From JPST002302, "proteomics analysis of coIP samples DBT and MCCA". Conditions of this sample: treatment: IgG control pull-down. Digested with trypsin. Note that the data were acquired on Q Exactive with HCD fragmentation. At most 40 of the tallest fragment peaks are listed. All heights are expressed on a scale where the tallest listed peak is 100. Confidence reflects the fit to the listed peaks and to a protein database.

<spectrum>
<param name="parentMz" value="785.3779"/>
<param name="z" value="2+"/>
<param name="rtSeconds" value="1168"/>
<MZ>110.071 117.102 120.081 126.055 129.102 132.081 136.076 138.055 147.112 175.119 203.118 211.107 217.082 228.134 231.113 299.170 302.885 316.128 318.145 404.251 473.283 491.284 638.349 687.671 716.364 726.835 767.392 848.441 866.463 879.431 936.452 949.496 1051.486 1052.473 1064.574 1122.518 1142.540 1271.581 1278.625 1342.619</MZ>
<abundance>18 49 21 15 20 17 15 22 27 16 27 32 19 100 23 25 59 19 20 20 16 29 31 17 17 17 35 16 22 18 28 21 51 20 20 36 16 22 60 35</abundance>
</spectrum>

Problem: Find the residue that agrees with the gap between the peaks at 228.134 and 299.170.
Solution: The match is alanine (A): gap 71.036, residue mass 71.037.

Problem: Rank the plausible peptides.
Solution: VQAEEM(+15.99)VEFSSGLK
Confidence in the match: 0.99
Close rivals: none close

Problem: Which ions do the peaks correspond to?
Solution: 120.081 is imm(F), 129.102 is y1-H2O, 147.112 is y1, 211.107 is b2-NH3, 228.134 is b2, 299.170 is b3, 404.251 is y4, 491.284 is y5, 638.349 is y6, 726.835 is y13-H2O(2+), 767.392 is y7, 866.463 is y8, 949.496 is y9-CH4SO, 1142.540 is y10, 1271.581 is y11, 1278.625 is y12-CH4SO, 1342.619 is y12

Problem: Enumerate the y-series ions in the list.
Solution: y1, y4, y5, y6, y7, y8, y10, y11 and y12.